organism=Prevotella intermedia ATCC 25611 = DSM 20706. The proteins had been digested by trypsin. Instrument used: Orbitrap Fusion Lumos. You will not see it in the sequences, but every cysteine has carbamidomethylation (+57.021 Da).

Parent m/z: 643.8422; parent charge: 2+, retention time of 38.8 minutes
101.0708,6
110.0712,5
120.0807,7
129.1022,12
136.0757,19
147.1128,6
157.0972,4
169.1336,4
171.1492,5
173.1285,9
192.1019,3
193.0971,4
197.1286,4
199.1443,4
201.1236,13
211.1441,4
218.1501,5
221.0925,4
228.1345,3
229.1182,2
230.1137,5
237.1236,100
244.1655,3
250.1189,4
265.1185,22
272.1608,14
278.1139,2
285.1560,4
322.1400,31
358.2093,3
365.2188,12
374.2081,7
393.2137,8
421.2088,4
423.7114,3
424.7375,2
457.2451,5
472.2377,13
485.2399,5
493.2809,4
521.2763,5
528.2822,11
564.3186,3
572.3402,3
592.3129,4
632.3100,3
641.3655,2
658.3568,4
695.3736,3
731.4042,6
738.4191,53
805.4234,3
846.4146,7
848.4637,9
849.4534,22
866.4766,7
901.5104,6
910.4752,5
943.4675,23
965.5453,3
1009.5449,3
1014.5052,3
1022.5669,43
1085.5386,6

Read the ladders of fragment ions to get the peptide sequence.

The uncharged mass of the precursor at m/z 643.8422 (2+) is 1285.670 Da.

y series, read from the C-terminus, beginning at water plus a proton (19.018):
y1 147.1128: +128.0950 = K
y2 218.1501: +71.0373 = A
y3 365.2188: +147.0687 = F
y4 528.2822: +163.0634 = Y
y5 641.3655: +113.0833 = L/I
y6 738.4191: +97.0536 = P
y7 866.4766: +128.0575 = Q
y8 965.5453: +99.0687 = V
y9 1022.5669: +57.0216 = G
Remainder from the last y ion to MH+: 264.11 = a gap that fits T + Y (order open)

Here is the b series, read from the N-terminus and starting from a proton (1.007):
b2 265.1185: +264.1112 = a gap that fits T + Y (order open)
b3 322.1400: +57.0215 = G
b4 421.2088: +99.0688 = V

Sequence with mass gaps: (264.1112 Da)GVQPLYFAK. I and L are not distinguished.

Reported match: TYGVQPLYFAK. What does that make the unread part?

264.1112 = TY (calculated 264.111)
Its calculated mass is 1285.671 Da, and the precursor gives 1285.670.

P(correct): 99%
Identified fragments: y1+ (147.1128) | y2+ (218.1501) | y3+ (365.2188) | y4+ (528.2822) | y5+ (641.3655) | y6+ (738.4191) | y7+ (866.4766) | y8+ (965.5453) | y9+ (1022.5669) | b2+ (265.1185) | b3+ (322.1400) | b4+ (421.2088) | y1-H2O+ (129.1022) | y2-NH3+ (201.1236) | y7-NH3+ (849.4534) | a2+ (237.1236) | a4+ (393.2137) | GV internal (157.0972) | YG-CO internal (193.0971) | PL internal (211.1441) | YG internal (221.0925) | VQ internal (228.1345) | GVQ internal (285.1560) | PLY internal (374.2081) | PLYF internal (521.2763) | PLYFA internal (592.3129) | Imm-Q (101.0708) | Imm-F (120.0807) | Imm-Y (136.0757)